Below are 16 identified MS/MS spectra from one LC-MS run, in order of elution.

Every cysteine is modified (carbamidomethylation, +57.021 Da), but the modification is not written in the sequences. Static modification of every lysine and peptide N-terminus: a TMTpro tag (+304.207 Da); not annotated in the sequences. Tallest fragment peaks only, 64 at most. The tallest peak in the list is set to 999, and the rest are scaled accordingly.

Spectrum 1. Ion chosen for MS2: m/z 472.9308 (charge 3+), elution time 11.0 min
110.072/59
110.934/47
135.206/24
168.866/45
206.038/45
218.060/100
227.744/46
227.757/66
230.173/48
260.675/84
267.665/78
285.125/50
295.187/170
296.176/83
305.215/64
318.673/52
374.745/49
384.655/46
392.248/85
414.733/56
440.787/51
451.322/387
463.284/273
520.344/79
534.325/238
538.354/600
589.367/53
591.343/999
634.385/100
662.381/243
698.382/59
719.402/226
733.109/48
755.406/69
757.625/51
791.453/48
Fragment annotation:
218.06,GC internal
260.68,y2-H2O^2
305.22,intact tag
392.25,b1
451.32,y1
463.28,b2
520.34,y2-H2O
534.33,b3
538.35,y2
591.34,b4
634.39,a5
662.38,b5
698.38,y3
719.40,b6
755.41,y4
Sequences that fit: {"SAAGAGCSK": "high"}
Mass error: +1.3 ppm | Intensity explained: 75% | Protein's organism: Homo sapiens | Observed mass: 1415.771 Da

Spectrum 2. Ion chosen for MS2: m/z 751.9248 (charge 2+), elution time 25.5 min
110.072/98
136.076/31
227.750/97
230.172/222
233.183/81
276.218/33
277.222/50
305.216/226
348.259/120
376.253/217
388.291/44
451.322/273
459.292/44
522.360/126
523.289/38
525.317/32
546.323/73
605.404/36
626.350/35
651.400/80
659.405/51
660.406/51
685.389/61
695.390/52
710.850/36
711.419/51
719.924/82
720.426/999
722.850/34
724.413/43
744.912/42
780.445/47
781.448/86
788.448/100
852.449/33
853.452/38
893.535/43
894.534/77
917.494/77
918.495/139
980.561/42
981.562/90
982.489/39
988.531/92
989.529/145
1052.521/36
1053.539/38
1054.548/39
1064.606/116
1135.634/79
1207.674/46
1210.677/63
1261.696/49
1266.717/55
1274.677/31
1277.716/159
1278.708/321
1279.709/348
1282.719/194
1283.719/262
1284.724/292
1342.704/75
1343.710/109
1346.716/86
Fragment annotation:
305.22,intact tag
348.26,a1
376.25,b1
451.32,y1
459.29,b2-CH4SO
522.36,y2
523.29,b2
546.32,b3-CH4SO
651.40,y3
659.41,b4-CH4SO
719.92,prec-CH4SO^2
780.45,y4
788.45,b5-CH4SO
852.45,b5
893.54,y5
917.49,b6-CH4SO
980.56,y6
988.53,b7-CH4SO
1052.52,b7
Sequences that fit: {"AM[+15.9949]SLEEAK": "high"}
Mass error: +2.9 ppm | Intensity explained: 26% | Observed mass: 1501.835 Da

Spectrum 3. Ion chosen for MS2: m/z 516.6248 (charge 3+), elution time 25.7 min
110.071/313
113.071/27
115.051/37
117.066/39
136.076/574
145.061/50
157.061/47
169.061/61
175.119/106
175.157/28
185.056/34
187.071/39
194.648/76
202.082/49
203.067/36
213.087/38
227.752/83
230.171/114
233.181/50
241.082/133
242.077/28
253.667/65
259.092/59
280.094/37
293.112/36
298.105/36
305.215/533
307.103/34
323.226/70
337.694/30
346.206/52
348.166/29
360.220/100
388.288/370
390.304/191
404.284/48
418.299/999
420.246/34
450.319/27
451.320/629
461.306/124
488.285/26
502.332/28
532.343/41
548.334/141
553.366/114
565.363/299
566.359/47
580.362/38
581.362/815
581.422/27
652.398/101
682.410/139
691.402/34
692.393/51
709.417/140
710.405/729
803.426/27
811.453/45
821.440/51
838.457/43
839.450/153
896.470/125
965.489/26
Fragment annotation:
117.07,GS-CO internal
136.08,imm Y
145.06,GS internal
169.06,EG-H2O internal
187.07,EG internal
202.08,SN internal
241.08,EE-H2O internal
259.09,EE internal
293.11,YE internal
305.22,intact tag
346.21,y4-H2O^2
390.30,a1
418.30,b1
451.32,y1
548.33,y2-NH3
553.37,a2
565.36,y2
581.36,b2
652.40,y3
682.41,a3
691.40,y4-H2O
692.39,b3-H2O
709.42,y4
710.41,b3
811.45,a4
821.44,b4-H2O
838.46,y5
839.45,b4
896.47,b5
965.49,b6-H2O
Sequences that fit: {"LYEEGSNK": "high"}
Mass error: +2.4 ppm | Intensity explained: 74% | Protein's organism: Homo sapiens | Observed mass: 1546.853 Da

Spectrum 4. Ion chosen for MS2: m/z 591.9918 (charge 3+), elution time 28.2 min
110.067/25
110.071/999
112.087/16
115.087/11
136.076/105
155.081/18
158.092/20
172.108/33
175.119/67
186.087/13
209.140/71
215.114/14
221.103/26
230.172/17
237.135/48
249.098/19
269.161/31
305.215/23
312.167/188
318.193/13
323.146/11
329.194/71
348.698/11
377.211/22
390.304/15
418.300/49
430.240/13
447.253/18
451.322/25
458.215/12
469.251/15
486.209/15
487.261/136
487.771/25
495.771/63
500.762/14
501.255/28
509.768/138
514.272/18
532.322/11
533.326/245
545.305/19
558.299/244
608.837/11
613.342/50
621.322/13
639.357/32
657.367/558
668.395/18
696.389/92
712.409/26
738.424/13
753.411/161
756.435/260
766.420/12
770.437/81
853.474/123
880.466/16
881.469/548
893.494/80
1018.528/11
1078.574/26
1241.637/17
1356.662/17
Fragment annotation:
110.07,imm H
112.09,imm R-NH3
136.08,imm Y
155.08,PG internal
158.09,y1-NH3
175.12,y1
186.09,GQ internal
209.14,HV-CO internal
215.11,y2-NH3
237.14,HV internal
305.22,intact tag
312.17,y3-NH3
323.15,GQH internal
329.19,y3
390.30,a1
418.30,b1
430.24,y4
447.25,y9^2
469.25,y5-H2O
486.21,YGQH internal
487.26,y5
500.76,b6-H2O^2
501.26,b6-NH3^2
509.77,b6^2
533.33,b2
558.30,y6
608.84,b8^2
621.32,y12^2
639.36,y7-H2O
657.37,y7
668.40,a3
696.39,b3
738.42,y8-H2O
753.41,b4
756.44,y8
853.47,a5
881.47,b5
893.49,y9
1018.53,b6
1078.57,y11
1241.64,y12
1356.66,y13
Sequences that fit: {"LDYGQHVVAGTPGR": "high"}
Mass error: +2.3 ppm | Intensity explained: 89% | Protein's organism: Homo sapiens | Observed mass: 1772.954 Da

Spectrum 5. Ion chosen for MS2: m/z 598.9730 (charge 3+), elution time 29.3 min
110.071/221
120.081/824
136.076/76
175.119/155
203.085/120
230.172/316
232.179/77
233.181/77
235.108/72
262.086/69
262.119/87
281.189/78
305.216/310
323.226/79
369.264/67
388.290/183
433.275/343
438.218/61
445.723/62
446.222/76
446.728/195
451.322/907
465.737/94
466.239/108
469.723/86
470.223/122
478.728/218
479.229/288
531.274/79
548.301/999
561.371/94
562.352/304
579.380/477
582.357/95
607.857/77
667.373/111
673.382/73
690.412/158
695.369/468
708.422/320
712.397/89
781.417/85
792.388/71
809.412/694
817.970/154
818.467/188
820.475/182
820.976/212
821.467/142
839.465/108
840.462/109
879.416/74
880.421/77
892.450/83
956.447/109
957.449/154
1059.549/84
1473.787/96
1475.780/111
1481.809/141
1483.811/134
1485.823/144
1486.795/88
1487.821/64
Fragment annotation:
120.08,imm F
262.09,NM[+15.9949] internal
262.12,FN internal
305.22,intact tag
433.28,b1
451.32,y1
531.27,b2-NH3
548.30,b2
561.37,y2-H2O
562.35,y2-NH3
579.38,y2
667.37,a3
690.41,y3-H2O
695.37,b3
708.42,y3
781.42,a4
792.39,b4-NH3
809.41,b4
839.47,y4
840.46,y4 isotope
892.45,b5-CH4SO
956.45,b5
Sequences that fit: {"QDFNM[+15.9949]MEQK": "high"}
Mass error: +1.9 ppm | Intensity explained: 57% | Protein's organism: Homo sapiens | Observed mass: 1793.897 Da

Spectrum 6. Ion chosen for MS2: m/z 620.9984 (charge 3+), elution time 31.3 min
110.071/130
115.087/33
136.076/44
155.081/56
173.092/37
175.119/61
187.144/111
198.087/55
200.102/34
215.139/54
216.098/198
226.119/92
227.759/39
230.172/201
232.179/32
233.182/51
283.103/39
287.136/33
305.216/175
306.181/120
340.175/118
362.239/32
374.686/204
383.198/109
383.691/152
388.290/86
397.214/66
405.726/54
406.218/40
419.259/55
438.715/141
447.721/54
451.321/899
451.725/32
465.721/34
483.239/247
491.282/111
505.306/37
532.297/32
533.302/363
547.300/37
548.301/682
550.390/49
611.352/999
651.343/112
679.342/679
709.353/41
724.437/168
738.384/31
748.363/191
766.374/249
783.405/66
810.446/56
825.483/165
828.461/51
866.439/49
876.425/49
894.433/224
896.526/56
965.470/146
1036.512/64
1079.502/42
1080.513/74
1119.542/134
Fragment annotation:
155.08,AT-H2O internal
173.09,AT internal
187.14,TI-CO internal
198.09,SQ-H2O internal
200.10,QA internal
215.14,TI internal
216.10,SQ internal
287.14,SQA internal
305.22,intact tag
306.18,y2^2
362.24,b1
451.32,y1
491.28,b2
548.30,b3
611.35,y2
651.34,a4
679.34,b4
724.44,y3
738.38,a5
748.36,b5-H2O
766.37,b5
825.48,y4
866.44,a6
876.43,b6-H2O
894.43,b6
896.53,y5
965.47,b7
1036.51,b8
1119.54,b9-H2O
Sequences that fit: {"GEGMSQAATICK": "high"}
Mass error: +0.2 ppm | Intensity explained: 67% | Protein's organism: Homo sapiens | Observed mass: 1859.973 Da

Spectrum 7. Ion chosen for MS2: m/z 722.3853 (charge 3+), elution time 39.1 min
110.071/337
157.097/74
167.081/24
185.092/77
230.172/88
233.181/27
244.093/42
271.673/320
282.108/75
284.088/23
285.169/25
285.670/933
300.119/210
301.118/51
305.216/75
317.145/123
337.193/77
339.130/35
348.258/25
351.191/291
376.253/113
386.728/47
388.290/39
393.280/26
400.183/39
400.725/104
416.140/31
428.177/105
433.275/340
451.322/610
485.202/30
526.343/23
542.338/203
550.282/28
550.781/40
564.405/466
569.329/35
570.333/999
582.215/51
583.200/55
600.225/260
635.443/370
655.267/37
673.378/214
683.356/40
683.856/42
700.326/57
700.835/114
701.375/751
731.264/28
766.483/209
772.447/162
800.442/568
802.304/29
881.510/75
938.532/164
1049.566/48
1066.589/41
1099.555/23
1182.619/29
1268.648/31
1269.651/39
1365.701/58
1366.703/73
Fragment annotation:
110.07,imm H
157.10,PS-CO internal
167.08,PS-H2O internal
185.09,PS internal
244.09,DQ internal
282.11,PSD-H2O internal
285.67,b3^2
300.12,PSD internal
305.22,intact tag
348.26,a1
351.19,b4^2
376.25,b1
400.73,b5^2
416.14,DQGD internal
428.18,PSDQ internal
433.28,b2
451.32,y1
485.20,PSDQG internal
542.34,a3
550.28,b8^2
564.41,y2
570.33,b3
600.23,PSDQGD internal
635.44,y3
673.38,a4
683.36,y10^2
683.86,y10^2 isotope
701.38,b4
766.48,y4
772.45,a5
800.44,b5
881.51,y5
938.53,y6
1049.57,y7-NH3
1066.59,y7
1099.56,b8
1268.65,y9
1269.65,y9 isotope
1365.70,y10
1366.70,y10 isotope
Sequences that fit: {"AGHMVPSDQGDMALK": "high"}
Mass error: +3.5 ppm | Intensity explained: 85% | Protein's organism: Homo sapiens | Observed mass: 2164.134 Da

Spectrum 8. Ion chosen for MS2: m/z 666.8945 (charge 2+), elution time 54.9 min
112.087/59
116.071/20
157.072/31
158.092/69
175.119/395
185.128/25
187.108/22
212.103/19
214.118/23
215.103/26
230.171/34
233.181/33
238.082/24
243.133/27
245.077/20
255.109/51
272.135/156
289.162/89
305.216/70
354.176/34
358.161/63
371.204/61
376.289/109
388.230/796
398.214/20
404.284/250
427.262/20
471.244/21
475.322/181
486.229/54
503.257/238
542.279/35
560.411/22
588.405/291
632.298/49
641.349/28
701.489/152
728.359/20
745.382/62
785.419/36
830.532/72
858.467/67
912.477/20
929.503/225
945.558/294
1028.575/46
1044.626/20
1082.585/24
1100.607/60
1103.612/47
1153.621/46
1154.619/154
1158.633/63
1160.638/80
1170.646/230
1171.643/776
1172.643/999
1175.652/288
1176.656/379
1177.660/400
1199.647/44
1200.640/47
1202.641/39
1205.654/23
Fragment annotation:
112.09,imm R-NH3
158.09,y1-NH3
175.12,y1
185.13,AL internal
187.11,DV-CO internal
214.12,VN internal
215.10,DV internal
243.13,LE internal
245.08,ED internal
272.14,y2-NH3
289.16,y2
305.22,intact tag
358.16,LED internal
371.20,y3-NH3
376.29,a1
388.23,y3
404.28,b1
471.24,LLED internal
475.32,b2
486.23,y4-NH3
503.26,y4
560.41,a3
588.41,b3
632.30,y5
701.49,b4
728.36,y6-NH3
745.38,y6
830.53,b5
858.47,y7
912.48,y8-NH3
929.50,y8
945.56,b6
1044.63,b7
Sequences that fit: {"VALLEDVNR": "high"}
Mass error: +0.8 ppm | Intensity explained: 49% | Protein's organism: Homo sapiens | Observed mass: 1331.774 Da

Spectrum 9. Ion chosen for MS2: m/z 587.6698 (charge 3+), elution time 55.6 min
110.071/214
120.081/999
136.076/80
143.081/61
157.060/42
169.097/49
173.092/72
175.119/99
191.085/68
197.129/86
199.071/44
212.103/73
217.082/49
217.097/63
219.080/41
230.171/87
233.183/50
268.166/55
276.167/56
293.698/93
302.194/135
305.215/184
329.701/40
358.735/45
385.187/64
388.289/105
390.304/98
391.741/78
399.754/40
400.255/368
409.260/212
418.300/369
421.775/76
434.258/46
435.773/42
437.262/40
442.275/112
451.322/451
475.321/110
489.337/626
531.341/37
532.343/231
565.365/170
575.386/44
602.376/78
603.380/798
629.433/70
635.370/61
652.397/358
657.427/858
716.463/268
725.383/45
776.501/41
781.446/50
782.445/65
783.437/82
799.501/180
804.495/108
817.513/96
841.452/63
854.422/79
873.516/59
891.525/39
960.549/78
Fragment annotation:
120.08,imm F
169.10,AP internal
191.09,SM-CO internal
219.08,SM internal
305.22,intact tag
390.30,a1
418.30,b1
451.32,y1
489.34,b2
565.37,y2
629.43,a4
635.37,y3-NH3
652.40,y3
657.43,b4
776.50,a5
783.44,y4
804.50,b5
873.52,b6-H2O
891.53,b6
960.55,b7-H2O
Sequences that fit: {"IAPAFSSMSNK": "high"}
Mass error: +5.0 ppm | Intensity explained: 50% | Protein's organism: Homo sapiens | Observed mass: 1759.988 Da

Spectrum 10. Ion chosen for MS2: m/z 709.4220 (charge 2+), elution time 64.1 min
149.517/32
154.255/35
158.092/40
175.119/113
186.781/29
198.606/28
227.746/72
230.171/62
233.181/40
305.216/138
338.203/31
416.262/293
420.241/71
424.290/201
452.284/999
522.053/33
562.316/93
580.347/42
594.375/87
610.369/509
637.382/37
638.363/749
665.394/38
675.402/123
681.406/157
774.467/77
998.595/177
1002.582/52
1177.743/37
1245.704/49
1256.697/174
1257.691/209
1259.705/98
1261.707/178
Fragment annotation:
158.09,y1-NH3
175.12,y1
305.22,intact tag
416.26,y3
420.24,b1
562.32,b3
675.40,b4
774.47,b5
998.60,y9
1002.58,b7
Sequences that fit: {"DAALVLDQLR": "high"}
Mass error: +2.3 ppm | Intensity explained: 23% | Protein's organism: Homo sapiens | Observed mass: 1416.829 Da

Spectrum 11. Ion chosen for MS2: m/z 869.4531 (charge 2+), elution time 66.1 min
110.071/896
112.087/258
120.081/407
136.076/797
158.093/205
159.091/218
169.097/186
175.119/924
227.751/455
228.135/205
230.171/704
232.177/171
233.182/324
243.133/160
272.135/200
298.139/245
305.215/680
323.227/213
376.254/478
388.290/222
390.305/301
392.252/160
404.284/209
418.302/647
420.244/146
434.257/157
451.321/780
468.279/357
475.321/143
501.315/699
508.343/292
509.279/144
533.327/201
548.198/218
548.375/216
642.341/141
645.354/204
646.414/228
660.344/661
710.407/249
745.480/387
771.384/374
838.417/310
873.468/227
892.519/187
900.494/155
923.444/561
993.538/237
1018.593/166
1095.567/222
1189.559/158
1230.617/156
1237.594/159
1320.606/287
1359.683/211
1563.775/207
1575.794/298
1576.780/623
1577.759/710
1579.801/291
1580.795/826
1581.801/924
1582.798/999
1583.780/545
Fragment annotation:
112.09,imm R-NH3
158.09,y1-NH3
175.12,y1
272.14,y2-NH3
305.22,intact tag
390.31,a1
418.30,b1
501.32,y4
838.42,b4
900.49,y8
1189.56,y10
1237.59,b8
1320.61,y11
1563.78,b11
Sequences that fit: {"LMCELGNDVINR": "fairly high"}
Mass error: +2.4 ppm | Intensity explained: 22% | Protein's organism: Homo sapiens | Observed mass: 1736.892 Da

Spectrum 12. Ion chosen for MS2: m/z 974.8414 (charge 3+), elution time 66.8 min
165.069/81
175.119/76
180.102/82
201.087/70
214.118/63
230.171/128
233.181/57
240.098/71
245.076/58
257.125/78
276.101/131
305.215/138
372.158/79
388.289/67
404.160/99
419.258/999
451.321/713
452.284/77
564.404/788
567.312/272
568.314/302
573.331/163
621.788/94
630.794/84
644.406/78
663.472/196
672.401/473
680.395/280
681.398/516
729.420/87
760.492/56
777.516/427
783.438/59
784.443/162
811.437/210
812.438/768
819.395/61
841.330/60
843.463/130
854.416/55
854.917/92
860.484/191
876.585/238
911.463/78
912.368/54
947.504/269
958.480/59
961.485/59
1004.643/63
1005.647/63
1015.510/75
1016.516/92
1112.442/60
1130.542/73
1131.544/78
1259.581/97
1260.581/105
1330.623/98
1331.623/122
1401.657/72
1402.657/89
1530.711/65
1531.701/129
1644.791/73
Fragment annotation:
201.09,EA internal
214.12,VN internal
245.08,DE internal
257.13,QQ internal
276.10,M[+15.9949]Q internal
305.22,intact tag
404.16,M[+15.9949]QQ internal
419.26,b1
451.32,y1
564.40,y2
573.33,b3
644.41,a4
663.47,y3
672.40,b4
729.42,b5
760.49,y4-NH3
777.52,y4
843.46,b6
876.59,y5
1004.64,y6
1005.65,y6 isotope
1015.51,b8
1016.52,b8 isotope
1130.54,b9
1131.54,b9 isotope
1259.58,b10
1260.58,b10 isotope
1330.62,b11
1331.62,b11 isotope
1401.66,b12
1402.66,b12 isotope
1530.71,b13
Sequences that fit: {"NPGVGNGDDEAAELM[+15.9949]QQVNVLK": "high"}
Mass error: -0.9 ppm | Intensity explained: 56% | Protein's organism: Homo sapiens | Observed mass: 2921.502 Da

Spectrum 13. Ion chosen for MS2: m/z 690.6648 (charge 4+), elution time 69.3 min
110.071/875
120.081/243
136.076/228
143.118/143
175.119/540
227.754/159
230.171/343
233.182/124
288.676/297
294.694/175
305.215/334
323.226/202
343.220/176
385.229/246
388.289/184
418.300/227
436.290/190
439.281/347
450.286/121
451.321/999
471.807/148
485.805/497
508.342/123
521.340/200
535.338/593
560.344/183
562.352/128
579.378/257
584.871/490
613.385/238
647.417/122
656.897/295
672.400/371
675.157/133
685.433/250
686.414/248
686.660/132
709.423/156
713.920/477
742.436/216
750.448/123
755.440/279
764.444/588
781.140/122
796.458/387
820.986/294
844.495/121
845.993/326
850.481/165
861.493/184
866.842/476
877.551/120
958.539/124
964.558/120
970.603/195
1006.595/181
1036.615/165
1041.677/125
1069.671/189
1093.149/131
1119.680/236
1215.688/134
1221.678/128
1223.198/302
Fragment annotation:
175.12,y1
288.68,b2^2
305.22,intact tag
385.23,b4-NH3^2
439.28,y5^2
450.29,b5^2
485.81,b6^2
535.34,b7^2
560.34,y7^2
584.87,b8^2
613.39,b9^2
647.42,y3-NH3
656.90,b10^2
672.40,b3-NH3
686.41,prec-NH3^4
686.66,prec-NH3^4 isotope
713.92,b11^2
755.44,b12-H2O^2
764.44,b12^2
796.46,y12^2
820.99,b13^2
845.99,y13^2
877.55,y5
970.60,b6
1006.60,y6
1041.68,a7
1069.67,b7
1119.68,y7
Sequences that fit: {"DRLPLAVVGSNTIIEVNGKR": "high"}
Mass error: -0.5 ppm | Intensity explained: 51% | Protein's organism: Homo sapiens | Observed mass: 2758.630 Da

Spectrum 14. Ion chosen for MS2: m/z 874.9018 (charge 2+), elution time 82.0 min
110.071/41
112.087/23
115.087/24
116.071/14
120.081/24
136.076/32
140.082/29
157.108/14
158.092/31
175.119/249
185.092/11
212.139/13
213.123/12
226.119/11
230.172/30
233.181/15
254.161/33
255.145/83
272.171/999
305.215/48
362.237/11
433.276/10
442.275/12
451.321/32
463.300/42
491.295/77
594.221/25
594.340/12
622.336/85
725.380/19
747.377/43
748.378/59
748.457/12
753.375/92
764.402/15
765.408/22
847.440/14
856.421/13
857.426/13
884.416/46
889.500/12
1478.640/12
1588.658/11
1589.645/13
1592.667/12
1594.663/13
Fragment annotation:
112.09,imm R-NH3
136.08,imm Y
157.11,y1-H2O
158.09,y1-NH3
175.12,y1
185.09,PS internal
254.16,y2-H2O
255.15,y2-NH3
272.17,y2
305.22,intact tag
463.30,a1
491.30,b1
594.22,PSYMD internal
594.34,a2
622.34,b2
725.38,a3
753.38,b3
856.42,a4
857.43,a4 isotope
884.42,b4
Sequences that fit: {"WMMMPSYMDPR": "high"}
Mass error: +0.7 ppm | Intensity explained: 79% | Protein's organism: Homo sapiens | Observed mass: 1747.789 Da

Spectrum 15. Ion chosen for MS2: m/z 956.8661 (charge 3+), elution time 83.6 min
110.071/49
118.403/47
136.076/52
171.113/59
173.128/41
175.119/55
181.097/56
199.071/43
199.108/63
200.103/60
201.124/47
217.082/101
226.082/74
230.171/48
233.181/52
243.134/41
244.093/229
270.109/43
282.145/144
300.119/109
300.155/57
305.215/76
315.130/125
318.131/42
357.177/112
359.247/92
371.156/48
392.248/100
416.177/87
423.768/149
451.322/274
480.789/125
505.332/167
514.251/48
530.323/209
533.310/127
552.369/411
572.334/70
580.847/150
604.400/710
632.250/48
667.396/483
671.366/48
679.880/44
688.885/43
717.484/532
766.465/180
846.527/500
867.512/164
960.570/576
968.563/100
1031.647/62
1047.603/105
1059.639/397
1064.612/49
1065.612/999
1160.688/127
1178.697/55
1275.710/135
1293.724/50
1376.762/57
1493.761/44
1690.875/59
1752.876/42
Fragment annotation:
171.11,PT-CO internal
173.13,VT-CO internal
181.10,PT-H2O internal
199.07,TD-H2O internal
199.11,PT internal
200.10,AQ internal
201.12,VT internal
217.08,TD internal
226.08,EN-H2O internal
243.13,LE internal
244.09,EN internal
282.15,PTT-H2O internal
300.12,TDT-H2O internal
300.16,PTT internal
305.22,intact tag
315.13,AQD internal
318.13,TDT internal
357.18,LEN internal
392.25,b1
416.18,DTAQ internal
451.32,y1
505.33,b2
514.25,PTTVD internal
533.31,y7^2
552.37,y2
580.85,y8-H2O^2
604.40,b3
667.40,y3
717.48,b4
766.47,y4
846.53,b5
867.51,y5
960.57,b6
968.56,y6
1031.65,a7
1047.60,y7-H2O
1059.64,b7
1065.61,y7
1160.69,b8
1178.70,y8
1275.71,b9
1293.72,y9
1376.76,b10
1690.88,b13
Sequences that fit: {"SLVLENVTDTAQDIPTTVDTK": "high"}
Mass error: +4.9 ppm | Intensity explained: 86% | Protein's organism: Homo sapiens | Observed mass: 2867.576 Da

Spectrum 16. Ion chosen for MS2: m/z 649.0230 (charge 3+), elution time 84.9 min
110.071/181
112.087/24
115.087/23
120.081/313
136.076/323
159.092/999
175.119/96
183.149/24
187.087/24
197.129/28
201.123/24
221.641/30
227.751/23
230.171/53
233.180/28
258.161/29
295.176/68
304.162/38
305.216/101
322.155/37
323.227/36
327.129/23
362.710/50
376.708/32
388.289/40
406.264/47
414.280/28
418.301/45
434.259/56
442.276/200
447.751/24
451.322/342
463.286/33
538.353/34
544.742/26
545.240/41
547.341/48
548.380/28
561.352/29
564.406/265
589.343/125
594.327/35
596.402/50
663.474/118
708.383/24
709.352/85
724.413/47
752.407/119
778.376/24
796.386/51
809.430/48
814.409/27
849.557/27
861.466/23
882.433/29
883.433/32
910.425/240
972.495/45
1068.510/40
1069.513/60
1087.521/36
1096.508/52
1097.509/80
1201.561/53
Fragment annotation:
159.09,imm W
305.22,intact tag
406.26,b1
451.32,y1
463.29,b2
564.41,y2
594.33,b3
663.47,y3
709.35,b4
778.38,b5-H2O
796.39,b5
849.56,y4
882.43,a6
883.43,a6 isotope
910.43,b6
1068.51,a7
1096.51,b7
Sequences that fit: {"TGMDSNWWVLK": "high"}
Mass error: +2.4 ppm | Intensity explained: 47% | Observed mass: 1944.047 Da

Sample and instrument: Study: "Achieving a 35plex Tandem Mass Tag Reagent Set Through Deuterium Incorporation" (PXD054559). This one is from Homo sapiens. The study extends TMTpro isobaric tagging to a 35-plex set by adding deuterium-containing reporter variants, normalising non-deuterated and deuterated channels as separate sub-plexes joined by a bridge channel. The approach was applied to compare protein expression between human cell lines and to a cysteine chemoproteomics experiment for compounds binding Pin1 cysteine-113. Sample details: material: cells. The protease used was trypsin. MS2 fragmentation method: HCD.